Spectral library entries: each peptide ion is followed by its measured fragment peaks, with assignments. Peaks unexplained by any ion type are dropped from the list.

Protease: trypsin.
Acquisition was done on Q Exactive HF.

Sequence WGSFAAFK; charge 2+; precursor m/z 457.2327
84.082[20] = immonium K-NH3
120.081[46] = immonium F
129.102[33] = y1-H2O
130.086[23] = y1-NH3
147.113[34] = y1
159.092[100] = immonium W
244.108[6] = b2
276.170[6] = y2-H2O
290.150[4] = FAA internal
294.182[31] = y2
306.145[6] = SFA internal
331.141[3] = b3
355.190[3] = y7-H2O(2+)
363.165[7] = GSFA internal
365.219[18] = y3
377.181[4] = SFAA internal
436.258[17] = y4
448.720[45] = parent-NH3(2+)
583.323[10] = y5
670.360[15] = y6
727.378[35] = y7
P(correct): 99%